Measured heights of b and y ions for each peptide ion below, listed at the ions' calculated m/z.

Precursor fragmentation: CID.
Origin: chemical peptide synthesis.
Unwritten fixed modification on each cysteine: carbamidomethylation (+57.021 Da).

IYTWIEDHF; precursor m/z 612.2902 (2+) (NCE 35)
(277.155,41%) "b2",
(303.145,3%) "y2",
(378.202,18%) "b3",
(418.172,6%) "y3",
(423.693,3%) "y6^2",
(474.217,12%) "y7^2",
(529.751,51%) "b8^2",
(547.215,32%) "y4",
(555.748,5%) "y8^2",
(564.282,7%) "b4",
(660.299,29%) "y5",
(677.366,9%) "b5",
(806.408,3%) "b6",
(846.378,31%) "y6",
(947.426,100%) "y7",
(1058.494,4%) "b8",
(1110.489,5%) "y8"

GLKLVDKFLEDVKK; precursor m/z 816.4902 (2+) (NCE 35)
(275.208,7%) "y2",
(299.208,4%) "b3",
(374.276,21%) "y3",
(412.292,33%) "b4",
(489.303,19%) "y4",
(507.821,3%) "b9^2",
(511.360,31%) "b5",
(572.342,7%) "b10^2",
(610.848,4%) "y10^2",
(618.346,15%) "y5",
(626.387,69%) "b6",
(629.856,21%) "b11^2",
(667.390,13%) "y11^2",
(679.390,37%) "b12^2",
(731.430,48%) "y6",
(743.437,40%) "b13^2",
(754.482,24%) "b7",
(787.979,37%) "y13^2",
(878.498,46%) "y7",
(901.551,15%) "b8",
(1006.593,100%) "y8",
(1014.635,21%) "b9",
(1121.620,61%) "y9",
(1143.677,37%) "b10",
(1220.688,58%) "y10",
(1258.704,72%) "b11",
(1333.773,34%) "y11",
(1357.773,58%) "b12",
(1461.868,3%) "y12",
(1485.868,12%) "b13"

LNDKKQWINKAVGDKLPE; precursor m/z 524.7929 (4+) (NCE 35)
(228.134,4%) "b2",
(245.113,22%) "y2",
(301.163,1%) "y5^2",
(343.161,3%) "b3",
(358.197,3%) "y3",
(364.208,3%) "b6^2",
(379.208,3%) "y7^2",
(414.727,9%) "y8^2",
(447.254,10%) "b11^3",
(457.248,3%) "b7^2",
(471.256,21%) "b4",
(478.774,2%) "y9^2",
(480.277,9%) "b12^3",
(486.292,2%) "y4",
(499.940,3%) "y13^3",
(513.790,6%) "b8^2",
(537.626,2%) "b14^3",
(542.638,4%) "y14^3",
(570.812,3%) "b9^2",
(580.325,7%) "b15^3",
(585.337,29%) "y15^3",
(592.338,11%) "y11^2",
(599.351,6%) "b5",
(601.319,4%) "y5",
(618.019,54%) "b16^3",
(623.679,68%) "y16^3",
(634.859,12%) "b10^2",
(650.370,11%) "b17^3",
(658.341,25%) "y6",
(661.693,100%) "y17^3",
(670.378,6%) "b11^2",
(685.377,14%) "y12^2",
(719.912,2%) "b12^2",
(749.407,2%) "y13^2",
(757.409,12%) "y7",
(805.936,3%) "b14^2",
(813.454,10%) "y14^2",
(828.446,4%) "y8",
(869.984,15%) "b15^2",
(913.489,1%) "b7"

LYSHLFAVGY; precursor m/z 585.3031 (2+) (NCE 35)
(182.081,20%) "y1",
(239.103,85%) "y2",
(277.155,4%) "b2",
(338.171,17%) "y3",
(409.208,13%) "y4",
(466.255,8%) "b8^2",
(494.766,13%) "b9^2",
(501.246,3%) "b4",
(556.277,8%) "y5",
(614.330,11%) "b5",
(669.361,3%) "y6",
(761.398,30%) "b6",
(832.435,48%) "b7",
(893.452,15%) "y8",
(931.504,100%) "b8",
(988.525,44%) "b9"

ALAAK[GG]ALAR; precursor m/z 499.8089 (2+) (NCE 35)
(175.119,12%) "y1",
(185.128,14%) "b2",
(215.642,1%) "y4^2",
(246.156,24%) "y2",
(256.166,11%) "b3",
(285.174,2%) "b5^2",
(327.203,5%) "b4",
(336.711,4%) "y5^2",
(359.240,16%) "y3",
(372.230,18%) "y6^2",
(377.235,3%) "b7^2",
(407.748,100%) "y7^2",
(412.753,12%) "b8^2",
(430.277,24%) "y4",
(464.290,26%) "y8^2",
(569.341,18%) "b5",
(640.378,13%) "b6",
(672.415,17%) "y5",
(743.452,27%) "y6",
(753.462,20%) "b7",
(814.489,28%) "y7",
(824.499,15%) "b8"

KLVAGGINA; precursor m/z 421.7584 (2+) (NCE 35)
(204.098,47%) "y2",
(242.186,8%) "b2",
(317.182,4%) "y3",
(320.213,10%) "b7^2",
(341.255,81%) "b3",
(374.203,8%) "y4",
(377.235,100%) "b8^2",
(412.292,83%) "b4",
(431.225,17%) "y5",
(469.313,14%) "b5",
(502.262,71%) "y6",
(526.335,17%) "b6",
(601.330,11%) "y7",
(639.419,99%) "b7",
(753.462,42%) "b8"

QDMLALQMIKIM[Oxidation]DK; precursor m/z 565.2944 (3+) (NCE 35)
(382.223,1%) "y6^2",
(447.743,2%) "y7^2",
(488.217,1%) "b4",
(511.772,10%) "y8^2",
(522.259,3%) "y4",
(559.254,100%) "b5",
(603.833,25%) "y10^2",
(650.354,2%) "y5",
(660.375,11%) "y11^2",
(716.872,1%) "b12^2",
(725.895,12%) "y12^2",
(763.438,2%) "y6",
(774.385,2%) "b13^2",
(783.409,7%) "y13^2",
(894.479,3%) "y7"

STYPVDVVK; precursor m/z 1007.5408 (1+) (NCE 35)
(345.250,10%) "y3",
(449.203,2%) "b4",
(460.277,16%) "y4",
(548.271,7%) "b5",
(559.345,2%) "y5",
(656.398,100%) "y6",
(663.298,8%) "b6",
(762.367,18%) "b7",
(819.461,30%) "y7",
(861.435,9%) "b8",
(920.509,2%) "y8"

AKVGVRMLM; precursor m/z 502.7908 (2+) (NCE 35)
(150.058,3%) "y1",
(200.139,29%) "b2",
(263.142,2%) "y2",
(299.208,16%) "b3",
(325.180,4%) "y5^2",
(353.691,2%) "y6^2",
(356.229,4%) "b4",
(371.723,1%) "b7^2",
(394.183,2%) "y3",
(403.225,2%) "y7^2",
(428.265,43%) "b8^2",
(455.298,6%) "b5",
(467.272,19%) "y8^2",
(550.284,11%) "y4",
(611.399,4%) "b6",
(649.352,8%) "y5",
(706.374,73%) "y6",
(742.439,4%) "b7",
(805.442,100%) "y7",
(855.523,11%) "b8"

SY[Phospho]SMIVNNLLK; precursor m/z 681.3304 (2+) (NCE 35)
(260.197,3%) "y2",
(331.069,18%) "b2",
(373.281,3%) "y3",
(418.101,12%) "b3",
(472.784,4%) "y8^2",
(487.324,8%) "y4",
(516.299,1%) "y9^2",
(549.141,21%) "b4",
(601.367,56%) "y5",
(637.814,4%) "y10^2",
(662.226,31%) "b5",
(700.435,100%) "y6",
(761.294,17%) "b6",
(813.519,39%) "y7",
(875.337,4%) "b7",
(944.560,13%) "y8",
(989.380,3%) "b8",
(1031.592,36%) "y9",
(1102.464,6%) "b9",
(1215.548,10%) "b10"

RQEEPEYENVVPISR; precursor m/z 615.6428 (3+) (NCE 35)
(236.648,3%) "y4^2",
(286.182,2%) "y5^2",
(392.737,2%) "y7^2",
(457.259,2%) "y8^2",
(466.709,3%) "b7^2",
(472.288,48%) "y4",
(531.230,14%) "b8^2",
(538.790,2%) "y9^2",
(543.252,4%) "b4",
(571.356,48%) "y5",
(588.252,21%) "b9^2",
(637.786,100%) "b10^2",
(651.838,3%) "y11^2",
(670.425,6%) "y6",
(687.320,57%) "b11^2",
(769.348,4%) "b6",
(784.468,6%) "y7",
(792.389,2%) "b13^2",
(835.905,2%) "b14^2",
(913.510,1%) "y8",
(932.411,2%) "b7",
(1061.453,2%) "b8"

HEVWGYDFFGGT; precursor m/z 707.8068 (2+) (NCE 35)
(234.108,2%) "y3",
(267.109,5%) "b2",
(366.177,10%) "b3",
(381.177,11%) "y4",
(444.188,1%) "b7^2",
(517.722,4%) "b8^2",
(528.245,11%) "y5",
(552.257,20%) "b4",
(591.256,28%) "b9^2",
(609.278,7%) "b5",
(619.767,19%) "b10^2",
(643.272,33%) "y6",
(648.278,100%) "b11^2",
(772.341,54%) "b6",
(806.336,5%) "y7",
(863.357,16%) "y8",
(887.368,18%) "b7",
(1034.437,28%) "b8",
(1049.436,18%) "y9",
(1181.505,42%) "b9",
(1238.526,13%) "b10",
(1295.548,5%) "b11"